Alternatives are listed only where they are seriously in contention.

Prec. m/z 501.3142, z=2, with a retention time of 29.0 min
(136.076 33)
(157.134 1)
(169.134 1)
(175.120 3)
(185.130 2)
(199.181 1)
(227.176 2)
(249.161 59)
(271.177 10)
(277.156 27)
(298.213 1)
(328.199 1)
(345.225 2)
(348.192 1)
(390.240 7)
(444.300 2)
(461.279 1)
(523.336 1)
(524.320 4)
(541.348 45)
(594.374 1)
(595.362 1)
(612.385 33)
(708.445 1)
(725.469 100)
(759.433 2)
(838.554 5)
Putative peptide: YILAPVGIR - confident
Modifications: none
Calculated mass: 1000.6070 Da
Error: +6.9 ppm
Share of listed intensity explained: 98%
From protein: Large ribosomal subunit protein uL2 (rplB, Q72CH7)
Protein positions: 103-111
Organism: Nitratidesulfovibrio vulgaris
Residues whose order the peaks leave open: P5-V6, G7-I8
What each peak is: y(1) at 175.120; y(3) at 345.225; y(5) at 541.348; y(5)++ at 271.177; y(6) at 612.385; y(7) at 725.469; y(8) at 838.554; b(2) at 277.156; b(3) at 390.240; b(4) at 461.279; y(3)-NH3 at 328.199; y(5)-NH3 at 524.320; y(6)-NH3 at 595.362; y(7)-NH3 at 708.445; a(2) at 249.161; LA-CO internal at 157.134; LA internal at 185.130; IL-CO internal at 199.181; IL internal at 227.176; ILA internal at 298.213; Imm-Y at 136.076

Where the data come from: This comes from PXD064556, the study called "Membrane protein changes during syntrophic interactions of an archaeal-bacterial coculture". Species in the dataset: Nitratidesulfovibrio vulgaris str. Hildenborough and Methanococcus maripaludis S2. Experimental condition: material: whole cells; medium: CCMA medium, anaerobic, 37 °C; time: stationary phase. Enzyme used for proteolysis: trypsin. Data were collected with HCD fragmentation on Orbitrap Exploris 480.